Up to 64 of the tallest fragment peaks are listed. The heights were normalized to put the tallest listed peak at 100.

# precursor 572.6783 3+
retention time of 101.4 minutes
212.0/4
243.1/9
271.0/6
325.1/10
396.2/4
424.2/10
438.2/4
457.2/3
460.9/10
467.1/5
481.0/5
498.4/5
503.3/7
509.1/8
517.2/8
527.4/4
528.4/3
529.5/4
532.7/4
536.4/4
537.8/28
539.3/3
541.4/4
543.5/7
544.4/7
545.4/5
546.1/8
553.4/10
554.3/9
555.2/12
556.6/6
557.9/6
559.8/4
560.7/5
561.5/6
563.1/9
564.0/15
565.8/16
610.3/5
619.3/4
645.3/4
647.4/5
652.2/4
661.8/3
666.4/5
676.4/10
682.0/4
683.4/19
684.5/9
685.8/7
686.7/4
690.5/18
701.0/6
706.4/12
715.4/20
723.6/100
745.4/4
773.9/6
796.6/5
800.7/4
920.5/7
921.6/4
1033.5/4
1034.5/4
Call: (cam)-NVNIFKFIIPNIVK - 70%; else something unlisted - 30%
Observed mass: 1715.013 Da
Fragment annotation:
- a2, 243.1
- b7++, 460.9
- b4, 498.4
- b8++, 517.2
- y9++, 536.4
- y5-NH3, 553.4
- b5, 645.3
- y6, 683.4
- y6 isotope, 684.5
- y12++, 723.6
- y7, 796.6
- b7, 920.5
- b7 isotope, 921.6
- b8, 1033.5

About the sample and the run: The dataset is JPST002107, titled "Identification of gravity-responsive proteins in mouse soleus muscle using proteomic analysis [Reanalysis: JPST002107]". Source organism: Mus musculus. For digestion, trypsin was used. Mass spectrometer LTQ Orbitrap Elite, fragmentation CID. Expect fragment mass errors of up to 0.5 m/z.